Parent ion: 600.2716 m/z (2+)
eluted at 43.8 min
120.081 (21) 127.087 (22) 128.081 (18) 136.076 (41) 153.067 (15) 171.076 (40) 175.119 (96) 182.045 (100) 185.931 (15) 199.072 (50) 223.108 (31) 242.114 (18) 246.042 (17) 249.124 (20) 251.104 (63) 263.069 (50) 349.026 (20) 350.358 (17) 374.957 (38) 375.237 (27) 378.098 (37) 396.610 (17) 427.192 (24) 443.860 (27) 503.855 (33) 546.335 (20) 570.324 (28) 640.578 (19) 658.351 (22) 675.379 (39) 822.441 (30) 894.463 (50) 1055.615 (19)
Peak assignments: 175.12: y1 +R, 375.24: y3 +TV, 546.34: y4 +K(+43.01), 675.38: y5 +E, 822.44: y6 +F, 263.07: b2 +DM(+15.99), 378.10: b3 +D, 658.35: y5-NH3, 199.07: b2-CH4SO, 120.08: imm. F
Likeliest peptide: DM(+15.99)DFEK(+43.01)TVR (90%)
Mods: oxidation on M2 and carbamylation on K6
Elemental formula: C49H78N14O19S
Precursor error: -0.2 ppm
Intensity explained: 36%
Backbone bonds with an ion: 6 of 8
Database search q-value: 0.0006
From protein: Outer dynein arm heavy chain beta (PTSG_09910, F2UNH5)
Species: Salpingoeca rosetta

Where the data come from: Photoaffinity probe (7.5 µM) labelling with UV crosslinking, then click chemistry to biotin-TAMRA. Streptavidin enrichment with on-bead trypsin/Lys-C digestion, or in-gel digestion. Nano-LC on a 50 cm C18 column, DDA on Q Exactive Plus/HF. Digest: trypsin.